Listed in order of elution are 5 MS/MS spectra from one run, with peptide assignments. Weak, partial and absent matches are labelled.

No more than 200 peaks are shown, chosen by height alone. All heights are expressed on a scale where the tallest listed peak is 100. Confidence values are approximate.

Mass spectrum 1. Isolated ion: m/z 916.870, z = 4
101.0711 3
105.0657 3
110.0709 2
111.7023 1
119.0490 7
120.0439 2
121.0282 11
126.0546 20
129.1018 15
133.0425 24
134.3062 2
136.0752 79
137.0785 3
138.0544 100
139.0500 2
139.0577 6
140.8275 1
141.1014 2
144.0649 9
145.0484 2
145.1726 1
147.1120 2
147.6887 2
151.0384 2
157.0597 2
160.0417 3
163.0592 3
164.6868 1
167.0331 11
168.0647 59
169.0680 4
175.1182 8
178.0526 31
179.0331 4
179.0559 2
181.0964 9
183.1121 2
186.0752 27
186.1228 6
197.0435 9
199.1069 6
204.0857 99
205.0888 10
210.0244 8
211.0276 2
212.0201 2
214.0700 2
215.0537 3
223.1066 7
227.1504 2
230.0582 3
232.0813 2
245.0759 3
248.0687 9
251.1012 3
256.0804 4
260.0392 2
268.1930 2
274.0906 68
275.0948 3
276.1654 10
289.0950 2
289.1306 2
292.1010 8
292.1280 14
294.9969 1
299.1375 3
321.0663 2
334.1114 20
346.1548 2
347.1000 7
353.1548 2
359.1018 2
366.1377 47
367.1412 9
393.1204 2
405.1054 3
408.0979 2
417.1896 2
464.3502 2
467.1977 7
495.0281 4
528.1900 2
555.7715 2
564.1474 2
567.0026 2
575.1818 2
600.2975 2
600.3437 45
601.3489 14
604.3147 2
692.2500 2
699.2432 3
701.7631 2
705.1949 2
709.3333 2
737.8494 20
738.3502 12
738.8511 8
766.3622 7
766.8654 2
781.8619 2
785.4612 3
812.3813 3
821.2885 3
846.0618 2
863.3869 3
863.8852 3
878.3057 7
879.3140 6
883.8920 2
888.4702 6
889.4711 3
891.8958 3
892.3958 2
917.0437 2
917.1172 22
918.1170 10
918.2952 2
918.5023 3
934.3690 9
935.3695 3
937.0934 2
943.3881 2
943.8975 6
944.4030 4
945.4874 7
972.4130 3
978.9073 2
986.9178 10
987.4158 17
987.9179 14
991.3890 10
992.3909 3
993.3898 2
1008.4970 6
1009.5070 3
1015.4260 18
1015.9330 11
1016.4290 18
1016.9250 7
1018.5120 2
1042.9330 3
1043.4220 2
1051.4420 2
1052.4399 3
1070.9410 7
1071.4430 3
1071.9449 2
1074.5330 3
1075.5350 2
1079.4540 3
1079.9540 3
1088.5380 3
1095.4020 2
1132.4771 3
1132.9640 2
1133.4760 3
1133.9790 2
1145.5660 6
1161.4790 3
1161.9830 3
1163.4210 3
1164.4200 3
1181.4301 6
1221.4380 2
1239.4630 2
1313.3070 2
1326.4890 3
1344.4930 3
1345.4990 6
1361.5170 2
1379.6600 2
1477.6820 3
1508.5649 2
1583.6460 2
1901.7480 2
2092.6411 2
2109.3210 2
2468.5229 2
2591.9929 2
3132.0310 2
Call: KC[+57.0215]QC[+57.0215]DELC[+57.0215]SYYQSC[+57.0215]C[+57.0215]ADYQAEC[+57.0215]K[+57.0215]PQVTR
How sure: 75%
Matched peaks: y1+ 175.12; y2+ 276.17; y5+ 600.34; y6+ 785.46; y7+ 945.49; y8+ 1074.53; y9+ 1145.57; y14++ 891.90; y16++ 1015.43; y17++ 1079.45; b2+ 289.13; b3+ 417.19; b5+ 692.25; b6+ 821.29; b7+ 934.37; b9+ 1181.43; b10+ 1344.49; y17-NH3++ 1070.94; b9-H2O+ 1163.42; b10-H2O+ 1326.49; internal C[+57.0215]AD 347.10; internal C[+57.0215]DE 405.11; internal SC[+57.0215]C[+57.0215] 408.10; internal C[+57.0215]QC[+57.0215]D 564.15; immonium Q 101.07; immonium C(cam) 133.04; immonium Y 136.08; immonium Y 13C 137.08; y5+ 13C 601.35; y14++ 13C 892.40; b7+ 13C 935.37; y16++ 13C 1015.93; y16++ 13C2 1016.43; y16++ 13C3 1016.93; y17-NH3++ 13C 1071.44; y17-NH3++ 13C2 1071.94; y8+ 13C 1075.54; y17++ 13C 1079.95; b9-H2O+ 13C 1164.42

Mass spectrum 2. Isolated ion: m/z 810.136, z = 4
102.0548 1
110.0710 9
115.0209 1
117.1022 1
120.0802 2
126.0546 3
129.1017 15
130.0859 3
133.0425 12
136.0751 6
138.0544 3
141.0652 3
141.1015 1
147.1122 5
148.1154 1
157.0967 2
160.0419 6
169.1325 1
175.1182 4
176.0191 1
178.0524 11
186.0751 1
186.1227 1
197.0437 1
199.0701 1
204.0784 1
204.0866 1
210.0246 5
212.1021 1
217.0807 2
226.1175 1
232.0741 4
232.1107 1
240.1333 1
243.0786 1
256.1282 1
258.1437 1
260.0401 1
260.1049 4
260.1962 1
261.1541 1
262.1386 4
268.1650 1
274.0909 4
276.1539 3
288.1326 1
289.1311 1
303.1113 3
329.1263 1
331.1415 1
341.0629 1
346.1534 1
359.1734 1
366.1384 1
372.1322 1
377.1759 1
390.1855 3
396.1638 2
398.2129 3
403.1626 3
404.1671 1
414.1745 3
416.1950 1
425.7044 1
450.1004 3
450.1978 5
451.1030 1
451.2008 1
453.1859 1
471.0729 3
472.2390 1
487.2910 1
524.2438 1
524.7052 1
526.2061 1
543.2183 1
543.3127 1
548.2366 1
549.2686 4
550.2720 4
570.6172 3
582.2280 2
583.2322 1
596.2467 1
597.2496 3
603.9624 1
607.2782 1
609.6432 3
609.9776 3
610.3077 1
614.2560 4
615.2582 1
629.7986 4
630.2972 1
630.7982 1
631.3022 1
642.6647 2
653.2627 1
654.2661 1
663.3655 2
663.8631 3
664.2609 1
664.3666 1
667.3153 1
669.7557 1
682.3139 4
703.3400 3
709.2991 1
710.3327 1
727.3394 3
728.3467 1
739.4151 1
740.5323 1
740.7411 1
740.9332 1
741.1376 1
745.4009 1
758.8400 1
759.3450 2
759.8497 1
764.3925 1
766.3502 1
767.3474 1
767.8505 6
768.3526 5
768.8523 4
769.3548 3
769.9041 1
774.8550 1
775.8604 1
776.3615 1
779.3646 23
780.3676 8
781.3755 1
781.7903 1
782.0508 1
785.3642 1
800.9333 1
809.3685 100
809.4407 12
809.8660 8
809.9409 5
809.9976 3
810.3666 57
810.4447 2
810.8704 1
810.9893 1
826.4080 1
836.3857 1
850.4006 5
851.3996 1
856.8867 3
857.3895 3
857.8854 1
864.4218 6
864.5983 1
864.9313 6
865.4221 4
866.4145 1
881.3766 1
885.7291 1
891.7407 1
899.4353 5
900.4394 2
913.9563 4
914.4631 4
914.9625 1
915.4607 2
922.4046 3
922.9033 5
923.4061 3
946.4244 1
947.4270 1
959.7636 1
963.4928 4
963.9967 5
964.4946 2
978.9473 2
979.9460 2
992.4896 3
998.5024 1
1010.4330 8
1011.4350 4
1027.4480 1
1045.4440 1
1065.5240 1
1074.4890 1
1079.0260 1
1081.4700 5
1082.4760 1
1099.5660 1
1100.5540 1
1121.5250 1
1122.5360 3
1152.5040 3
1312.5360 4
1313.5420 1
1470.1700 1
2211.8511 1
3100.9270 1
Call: KC[+57.0215]PPGFGVAK[+57.0215]PGTATSNVVC[+57.0215]AAC[+57.0215]APGTFSDR
How sure: 20%
Alternative assignments: [+57.0215]-KC[+57.0215]PPGFGVAKPGTATSNVVC[+57.0215]AAC[+57.0215]APGTFSDR (5%); K[+57.0215]C[+57.0215]PPGFGVAKPGTATSNVVC[+57.0215]AAC[+57.0215]APGTFSDR (5%)
Positional isomers that this scan does not fully resolve.
Matched peaks (first sequence): y1+ 175.12; y3+ 377.18; y4+ 524.24; y6+ 682.31; y7+ 779.36; y7++ 390.19; y8+ 850.40; y8++ 425.70; y9+ 1010.43; y10+ 1081.47; y11+ 1152.50; y12+ 1312.54; b2+ 289.13; b10+ 1099.57; b17++ 864.42; b18++ 913.96; b18+++ 609.64; b19++ 963.49; b19+++ 642.66; b21++ 1079.03; y5-H2O+ 607.28; internal APG 226.12; internal PGT 256.13; internal C[+57.0215]AA 303.11; internal C[+57.0215]AP 329.13; internal VC[+57.0215]A 331.14; internal VVC[+57.0215] 359.17; immonium F 120.08; immonium C(cam) 133.04; b18+++ 13C 609.98; b18+++ 13C2 610.31; y7+ 13C 780.37; y7+ 13C2 781.38; y8+ 13C 851.40; b17++ 13C 864.93; b18++ 13C 914.46; b18++ 13C2 914.96; b19++ 13C 964.00; b19++ 13C2 964.49; y9+ 13C 1011.44; y10+ 13C 1082.48; y12+ 13C 1313.54

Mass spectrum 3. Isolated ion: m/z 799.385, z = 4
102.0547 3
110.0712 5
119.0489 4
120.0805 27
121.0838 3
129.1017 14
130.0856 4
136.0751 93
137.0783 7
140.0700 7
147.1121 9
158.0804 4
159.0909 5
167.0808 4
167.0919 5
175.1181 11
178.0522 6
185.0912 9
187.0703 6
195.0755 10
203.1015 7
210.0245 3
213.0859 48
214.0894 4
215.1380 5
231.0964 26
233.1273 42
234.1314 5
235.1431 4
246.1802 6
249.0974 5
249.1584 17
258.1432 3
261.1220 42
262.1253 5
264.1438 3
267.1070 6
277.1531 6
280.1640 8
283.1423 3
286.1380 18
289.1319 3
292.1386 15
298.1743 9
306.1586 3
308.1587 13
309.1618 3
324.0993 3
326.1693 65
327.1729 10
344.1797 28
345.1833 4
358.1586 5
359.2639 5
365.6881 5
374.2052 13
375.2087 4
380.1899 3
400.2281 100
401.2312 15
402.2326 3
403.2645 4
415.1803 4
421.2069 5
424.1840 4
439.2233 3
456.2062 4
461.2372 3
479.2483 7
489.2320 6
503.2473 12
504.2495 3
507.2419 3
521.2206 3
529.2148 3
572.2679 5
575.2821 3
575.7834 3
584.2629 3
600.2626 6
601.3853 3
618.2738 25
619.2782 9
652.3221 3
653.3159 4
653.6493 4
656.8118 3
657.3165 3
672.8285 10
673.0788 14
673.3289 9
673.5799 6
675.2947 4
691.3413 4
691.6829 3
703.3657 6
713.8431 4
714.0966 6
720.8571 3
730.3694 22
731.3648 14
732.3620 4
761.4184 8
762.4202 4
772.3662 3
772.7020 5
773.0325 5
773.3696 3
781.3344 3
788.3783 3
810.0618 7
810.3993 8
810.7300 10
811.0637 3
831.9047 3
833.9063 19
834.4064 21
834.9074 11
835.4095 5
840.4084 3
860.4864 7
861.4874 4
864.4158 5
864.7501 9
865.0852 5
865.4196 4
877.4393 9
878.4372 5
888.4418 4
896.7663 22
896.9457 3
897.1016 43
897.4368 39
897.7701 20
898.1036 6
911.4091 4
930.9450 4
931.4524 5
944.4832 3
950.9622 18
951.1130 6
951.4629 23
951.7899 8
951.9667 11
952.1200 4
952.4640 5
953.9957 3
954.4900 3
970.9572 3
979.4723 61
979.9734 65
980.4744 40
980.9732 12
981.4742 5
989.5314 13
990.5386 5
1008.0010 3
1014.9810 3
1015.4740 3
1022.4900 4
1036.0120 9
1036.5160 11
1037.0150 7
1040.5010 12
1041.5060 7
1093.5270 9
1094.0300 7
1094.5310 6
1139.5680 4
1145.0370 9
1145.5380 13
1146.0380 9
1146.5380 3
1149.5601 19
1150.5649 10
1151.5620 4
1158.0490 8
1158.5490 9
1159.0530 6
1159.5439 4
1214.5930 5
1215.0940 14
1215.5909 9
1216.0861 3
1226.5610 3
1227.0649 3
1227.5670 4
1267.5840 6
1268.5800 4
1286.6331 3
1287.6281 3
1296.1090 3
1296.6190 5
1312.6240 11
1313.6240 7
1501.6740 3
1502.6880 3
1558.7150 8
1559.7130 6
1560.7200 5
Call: ETIYPYLEDIPH[+57.0215]PEVNWIPC[+57.0215]RDPQR
How sure: 75%
Matched peaks: y1+ 175.12; y3+ 400.23; y11++ 720.86; y13++ 833.91; y14++ 930.95; y15++ 979.47; y15+++ 653.32; y16++ 1036.01; y17++ 1093.53; y18++ 1158.05; y18+++ 772.37; y19++ 1214.59; y19+++ 810.06; y20++ 1296.11; y20+++ 864.42; y21+++ 896.77; y22+++ 951.11; y24+++ 1022.49; b2+ 231.10; b3+ 344.18; b4+ 507.24; y7-NH3+ 911.41; y7-NH3++ 456.21; y15-NH3++ 970.96; b2-H2O+ 213.09; b3-H2O+ 326.17; b4-H2O+ 489.23; a1+ 102.05; a2+ 203.10; a4+ 479.25; internal TI 215.14; internal YP-CO 233.13; internal IY-CO 249.16; internal YP 261.12; internal PH[+57.0215]-CO 264.14; internal IY 277.15; internal PH[+57.0215] 292.14; internal LED 358.16; internal IYP 374.21; internal YPY 424.18; internal PYLE 503.25; internal YLED 521.22; internal PC[+57.0215]RD 529.21; internal PYLED 618.27; immonium H 110.07; immonium Y 136.08; immonium W 159.09; immonium Y 13C 137.08; b2-H2O+ 13C 214.09; internal YP-CO 13C 234.13; internal YP 13C 262.13; b3-H2O+ 13C 327.17; b3+ 13C 345.18; internal IYP 13C 375.21; y3+ 13C 401.23; y3+ 13C2 402.23; internal PYLE 13C 504.25; internal PYLED 13C 619.28; y15+++ 13C 653.65; y18+++ 13C 772.70; y18+++ 13C2 773.03; y18+++ 13C3 773.37; y19+++ 13C 810.40; y19+++ 13C2 810.73; y19+++ 13C3 811.06; y13++ 13C 834.41; y13++ 13C2 834.91; y13++ 13C3 835.41; y20+++ 13C 864.75; y20+++ 13C2 865.09; y20+++ 13C3 865.42; y21+++ 13C 897.10; y21+++ 13C2 897.44; y21+++ 13C3 897.77; y14++ 13C 931.45; y15++ 13C 979.97; y15++ 13C2 980.47; y15++ 13C3 980.97; y16++ 13C 1036.52; y16++ 13C2 1037.02; y17++ 13C 1094.03; y17++ 13C2 1094.53; y18++ 13C 1158.55; y18++ 13C2 1159.05; y19++ 13C 1215.09; y19++ 13C2 1215.59; y19++ 13C3 1216.09; y20++ 13C 1296.62

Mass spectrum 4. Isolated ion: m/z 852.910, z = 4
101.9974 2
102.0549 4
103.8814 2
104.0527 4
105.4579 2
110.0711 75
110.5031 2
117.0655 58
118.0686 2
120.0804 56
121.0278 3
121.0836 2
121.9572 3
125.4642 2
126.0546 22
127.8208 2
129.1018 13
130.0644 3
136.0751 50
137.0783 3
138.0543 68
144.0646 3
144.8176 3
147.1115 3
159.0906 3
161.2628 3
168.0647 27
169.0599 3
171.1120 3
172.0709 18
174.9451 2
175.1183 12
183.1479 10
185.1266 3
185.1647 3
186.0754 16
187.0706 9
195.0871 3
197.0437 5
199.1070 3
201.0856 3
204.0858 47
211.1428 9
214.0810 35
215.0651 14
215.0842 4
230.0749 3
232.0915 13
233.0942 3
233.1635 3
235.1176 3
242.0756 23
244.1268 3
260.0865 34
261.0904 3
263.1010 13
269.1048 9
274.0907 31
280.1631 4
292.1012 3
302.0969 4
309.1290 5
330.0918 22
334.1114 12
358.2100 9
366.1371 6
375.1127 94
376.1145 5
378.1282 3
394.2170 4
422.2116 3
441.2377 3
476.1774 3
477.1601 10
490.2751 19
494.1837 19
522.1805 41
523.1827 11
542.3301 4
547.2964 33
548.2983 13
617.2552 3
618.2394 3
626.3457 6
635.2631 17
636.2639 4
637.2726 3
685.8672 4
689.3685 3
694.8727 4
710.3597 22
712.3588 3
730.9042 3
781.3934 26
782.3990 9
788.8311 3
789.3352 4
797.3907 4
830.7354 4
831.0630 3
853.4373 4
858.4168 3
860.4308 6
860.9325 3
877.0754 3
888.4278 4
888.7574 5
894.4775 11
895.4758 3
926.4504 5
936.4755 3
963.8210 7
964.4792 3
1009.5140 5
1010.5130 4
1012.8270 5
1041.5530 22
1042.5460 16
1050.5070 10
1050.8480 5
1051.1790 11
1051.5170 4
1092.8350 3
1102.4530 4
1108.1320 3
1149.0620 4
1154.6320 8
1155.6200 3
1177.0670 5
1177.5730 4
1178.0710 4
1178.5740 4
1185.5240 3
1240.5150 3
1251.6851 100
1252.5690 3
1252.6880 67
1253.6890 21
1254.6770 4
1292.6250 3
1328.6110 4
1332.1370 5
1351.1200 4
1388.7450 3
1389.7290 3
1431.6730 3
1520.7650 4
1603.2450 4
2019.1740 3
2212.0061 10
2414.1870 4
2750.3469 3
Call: [+57.0215]-SDDFLLGNHGYDNALAEMHPIFLAYGPAFR
How sure: 75%
Matched peaks: y1+ 175.12; y4+ 490.28; y5+ 547.30; y6+ 710.36; y7+ 781.39; y8+ 894.48; y9+ 1041.55; y10+ 1154.63; y11+ 1251.69; y11++ 626.35; y12+ 1388.75; y12++ 694.87; y15++ 860.43; y18++ 1009.51; y21++ 1177.07; y22+++ 830.74; y28+++ 1050.51; b2+ 260.09; b3+ 375.11; b4+ 522.18; b5+ 635.26; b14++ 788.83; b2-H2O+ 242.08; b5-H2O+ 617.26; a1+ 117.07; a2+ 232.09; a4+ 494.18; internal LG 171.11; internal GN 172.07; internal PI-CO 183.15; internal AL 185.13; internal HG 195.09; internal AE 201.09; internal PI 211.14; internal DN 230.07; internal EM-CO 233.09; internal HP 235.12; internal EM 261.09; internal DF 263.10; internal MH 269.10; internal GNH 309.13; internal PIF 358.21; internal DDF 378.13; internal LGNH 422.21; internal PIFLA 542.33; immonium E 102.05; immonium M 104.05; immonium H 110.07; immonium F 120.08; immonium Y 136.08; a1+ 13C 118.07; immonium F 13C 121.08; immonium Y 13C 137.08; b3+ 13C 376.11; b4+ 13C 523.18; y5+ 13C 548.30; b5+ 13C 636.26; b5+ 13C2 637.27; y7+ 13C 782.40; b14++ 13C 789.34; y22+++ 13C 831.06; y15++ 13C 860.93; y8+ 13C 895.48; y28+++ 13C 1050.85; y28+++ 13C2 1051.18; y28+++ 13C3 1051.52; y21++ 13C 1177.57; y21++ 13C2 1178.07; y21++ 13C3 1178.57; y11+ 13C 1252.69; y11+ 13C2 1253.69

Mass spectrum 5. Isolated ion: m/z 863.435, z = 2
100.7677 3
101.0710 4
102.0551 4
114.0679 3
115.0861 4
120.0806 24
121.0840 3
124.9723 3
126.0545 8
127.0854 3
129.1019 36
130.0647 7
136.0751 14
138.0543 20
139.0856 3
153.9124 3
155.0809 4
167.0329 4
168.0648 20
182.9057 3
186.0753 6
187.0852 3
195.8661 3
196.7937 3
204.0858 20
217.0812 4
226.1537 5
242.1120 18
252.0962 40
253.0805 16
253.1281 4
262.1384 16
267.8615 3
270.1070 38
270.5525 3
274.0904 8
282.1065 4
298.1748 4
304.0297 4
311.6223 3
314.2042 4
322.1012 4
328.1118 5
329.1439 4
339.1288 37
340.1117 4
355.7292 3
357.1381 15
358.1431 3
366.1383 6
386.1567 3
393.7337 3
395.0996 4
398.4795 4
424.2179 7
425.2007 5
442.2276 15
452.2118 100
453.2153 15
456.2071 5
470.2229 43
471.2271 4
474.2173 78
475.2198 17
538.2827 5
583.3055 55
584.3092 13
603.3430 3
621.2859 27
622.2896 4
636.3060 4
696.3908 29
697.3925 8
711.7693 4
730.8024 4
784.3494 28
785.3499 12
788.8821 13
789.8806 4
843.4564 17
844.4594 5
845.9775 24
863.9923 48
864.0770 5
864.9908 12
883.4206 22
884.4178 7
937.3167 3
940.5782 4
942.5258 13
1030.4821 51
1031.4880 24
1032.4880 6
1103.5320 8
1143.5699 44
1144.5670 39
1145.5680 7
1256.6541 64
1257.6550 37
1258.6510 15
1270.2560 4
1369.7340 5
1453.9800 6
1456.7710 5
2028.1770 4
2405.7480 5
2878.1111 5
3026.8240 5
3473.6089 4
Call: [+57.0215]-DPSIILFVYFPDDK
How sure: 70%
Alternative assignments: D[+57.0215]PSIILFVYFPDDK (5%)
Positional isomers that this scan does not fully resolve.
Matched peaks (first sequence): y2+ 262.14; y4+ 474.22; y5+ 621.29; y6+ 784.35; y7+ 883.42; y8+ 1030.48; y9+ 1143.57; y10+ 1256.65; y11+ 1369.73; y12+ 1456.77; b2+ 270.11; b3+ 357.14; b4+ 470.22; b5+ 583.31; b6+ 696.39; b7+ 843.46; b8+ 942.53; y1-H2O+ 129.10; y4-H2O+ 456.21; b2-H2O+ 252.10; b3-H2O+ 339.13; b4-H2O+ 452.21; a2+ 242.11; a3+ 329.14; a4+ 442.23; internal PSI 298.17; internal SII 314.20; internal PDD 328.11; immonium F 120.08; immonium Y 136.08; immonium F 13C 121.08; b3+ 13C 358.14; b4-H2O+ 13C 453.22; b4+ 13C 471.23; y4+ 13C 475.22; b5+ 13C 584.31; y5+ 13C 622.29; b6+ 13C 697.39; y6+ 13C 785.35; b7+ 13C 844.46; y7+ 13C 884.42; y8+ 13C 1031.49; y8+ 13C2 1032.49; y9+ 13C 1144.57; y9+ 13C2 1145.57; y10+ 13C 1257.66; y10+ 13C2 1258.65

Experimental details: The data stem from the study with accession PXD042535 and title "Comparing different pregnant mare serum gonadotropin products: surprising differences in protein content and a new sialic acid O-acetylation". The sample was sourced from Equus caballus. The proteins were cleaved with trypsin. Note that the instrument was Q Exactive.